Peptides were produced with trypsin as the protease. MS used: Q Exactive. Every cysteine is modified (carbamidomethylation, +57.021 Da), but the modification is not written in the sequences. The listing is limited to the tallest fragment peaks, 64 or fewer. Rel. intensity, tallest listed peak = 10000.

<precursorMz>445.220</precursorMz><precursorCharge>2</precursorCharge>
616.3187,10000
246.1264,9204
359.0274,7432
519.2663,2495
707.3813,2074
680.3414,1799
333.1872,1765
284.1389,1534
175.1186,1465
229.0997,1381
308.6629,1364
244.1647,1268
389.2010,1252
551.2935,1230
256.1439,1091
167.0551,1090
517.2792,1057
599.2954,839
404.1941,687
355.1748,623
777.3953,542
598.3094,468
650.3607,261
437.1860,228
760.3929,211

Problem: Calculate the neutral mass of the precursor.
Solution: (m/z − 1.00728) × 2 = 888.425 Da.

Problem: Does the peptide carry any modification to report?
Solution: No modifications to list.

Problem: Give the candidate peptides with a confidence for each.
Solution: CLPWASR
Confidence: 99%

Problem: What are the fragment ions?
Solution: 175.1186 -> y1, 246.1264 -> a2, 256.1439 -> internal PW-CO, 284.1389 -> internal PW, 308.6629 -> y5²⁺, 333.1872 -> y3, 355.1748 -> internal PWA, 519.2663 -> y4, 598.3094 -> y5-H2O, 599.2954 -> y5-NH3, 616.3187 -> y5

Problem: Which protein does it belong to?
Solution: Prothrombin (LOC106587117, A0A1S3PSI5), residues 236 to 242.

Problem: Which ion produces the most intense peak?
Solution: m/z: 616.3187 | Ion: y5 | Description: the last 5 residues (PWASR), charge 1+

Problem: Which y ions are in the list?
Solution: y1, y3, y4 and y5.